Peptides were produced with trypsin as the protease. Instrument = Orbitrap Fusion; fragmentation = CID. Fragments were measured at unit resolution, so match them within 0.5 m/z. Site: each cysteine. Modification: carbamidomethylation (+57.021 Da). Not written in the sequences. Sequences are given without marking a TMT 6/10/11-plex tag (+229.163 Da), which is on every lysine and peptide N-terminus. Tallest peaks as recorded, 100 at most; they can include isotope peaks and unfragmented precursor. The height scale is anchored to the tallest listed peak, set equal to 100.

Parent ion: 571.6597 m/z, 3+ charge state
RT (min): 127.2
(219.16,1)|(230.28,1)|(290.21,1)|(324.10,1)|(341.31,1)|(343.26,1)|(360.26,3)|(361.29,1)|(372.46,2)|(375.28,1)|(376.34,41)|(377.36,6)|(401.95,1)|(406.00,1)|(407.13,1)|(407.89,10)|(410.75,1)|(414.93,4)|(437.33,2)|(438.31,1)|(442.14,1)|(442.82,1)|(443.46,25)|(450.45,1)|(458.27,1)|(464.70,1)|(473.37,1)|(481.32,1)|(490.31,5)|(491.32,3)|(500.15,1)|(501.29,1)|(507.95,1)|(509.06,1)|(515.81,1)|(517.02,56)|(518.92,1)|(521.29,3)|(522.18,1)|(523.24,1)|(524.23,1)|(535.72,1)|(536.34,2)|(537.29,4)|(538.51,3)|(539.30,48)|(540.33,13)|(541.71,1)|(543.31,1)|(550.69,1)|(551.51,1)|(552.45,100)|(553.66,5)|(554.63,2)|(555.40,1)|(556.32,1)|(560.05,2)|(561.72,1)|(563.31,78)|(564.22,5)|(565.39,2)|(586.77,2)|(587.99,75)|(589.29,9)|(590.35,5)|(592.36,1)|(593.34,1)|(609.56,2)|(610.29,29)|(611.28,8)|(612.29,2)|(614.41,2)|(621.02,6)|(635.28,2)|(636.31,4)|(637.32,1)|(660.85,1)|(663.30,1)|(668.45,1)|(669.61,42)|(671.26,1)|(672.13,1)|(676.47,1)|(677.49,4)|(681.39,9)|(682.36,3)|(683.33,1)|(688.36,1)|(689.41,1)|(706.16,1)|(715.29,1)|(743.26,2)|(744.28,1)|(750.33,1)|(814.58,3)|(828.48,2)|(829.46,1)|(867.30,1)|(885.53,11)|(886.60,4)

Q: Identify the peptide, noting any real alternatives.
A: AAEIEAAFAAYK (confidence 99%)

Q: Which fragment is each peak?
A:
b(9)^2 552.45
b(10)^2 587.99
b(8)^2 517.02
y(2) 539.30
b(11)^2 669.61
y(1) 376.34
y(3) 610.29
b(7)^2 443.46
y(2) M+1 540.33
b(7) 885.53
b(6)^2 407.89
y(4) 681.39
y(3) M+1 611.28
y(1) M+1 377.36
y(5)^2 414.93
b(7) M+1 886.60
b(6) 814.58
y(2)-H2O 521.29
y(4) M+1 682.36
y(2)-H2O M+1 522.18